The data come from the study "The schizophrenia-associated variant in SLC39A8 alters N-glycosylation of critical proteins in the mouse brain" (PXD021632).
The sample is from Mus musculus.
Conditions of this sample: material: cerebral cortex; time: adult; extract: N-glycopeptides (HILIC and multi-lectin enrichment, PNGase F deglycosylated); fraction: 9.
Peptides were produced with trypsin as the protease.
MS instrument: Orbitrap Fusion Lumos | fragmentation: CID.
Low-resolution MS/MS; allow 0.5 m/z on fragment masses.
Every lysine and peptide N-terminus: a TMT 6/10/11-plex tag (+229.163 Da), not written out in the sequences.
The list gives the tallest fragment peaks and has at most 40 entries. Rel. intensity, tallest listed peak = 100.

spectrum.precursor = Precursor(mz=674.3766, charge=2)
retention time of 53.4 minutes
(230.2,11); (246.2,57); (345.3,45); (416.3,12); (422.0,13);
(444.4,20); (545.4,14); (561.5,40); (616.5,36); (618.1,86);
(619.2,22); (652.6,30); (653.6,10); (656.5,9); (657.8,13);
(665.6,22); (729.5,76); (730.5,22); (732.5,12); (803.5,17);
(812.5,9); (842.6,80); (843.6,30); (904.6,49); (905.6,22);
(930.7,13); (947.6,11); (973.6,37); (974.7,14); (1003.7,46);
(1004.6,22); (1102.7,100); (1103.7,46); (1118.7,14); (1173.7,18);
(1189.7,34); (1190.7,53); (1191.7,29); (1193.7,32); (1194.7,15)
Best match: N(deam)VTALLMEAR
Confidence: confident
Lower-ranked matches: -
Mods: deamidation on N1
Molecular formula: C55[13C]4H103N14[15N]O18S
Share of listed intensity explained: 64%
Bond coverage: 9 of 9
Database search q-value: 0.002
Observed mass: 1346.739 Da
Fragment matches:
(230.2,11) n/a; (246.2,57) y2; (345.3,45) b1; (416.3,12) a2; (422.0,13) n/a;
(444.4,20) b2; (545.4,14) b3; (561.5,40) n/a; (616.5,36) b4; (618.1,86) n/a;
(619.2,22) n/a; (652.6,30) n/a; (653.6,10) n/a; (656.5,9) n/a; (657.8,13) n/a;
(665.6,22) prec-H2O(2+); (729.5,76) b5; (730.5,22) b5 iso1; (732.5,12) y6; (803.5,17) y7;
(812.5,9) n/a; (842.6,80) b6; (843.6,30) b6 iso1; (904.6,49) y8; (905.6,22) y8 iso1;
(930.7,13) n/a; (947.6,11) n/a; (973.6,37) b7; (974.7,14) b7 iso1; (1003.7,46) y9;
(1004.6,22) y9 iso1; (1102.7,100) b8; (1103.7,46) b8 iso1; (1118.7,14) n/a; (1173.7,18) b9;
(1189.7,34) n/a; (1190.7,53) n/a; (1191.7,29) n/a; (1193.7,32) n/a; (1194.7,15) n/a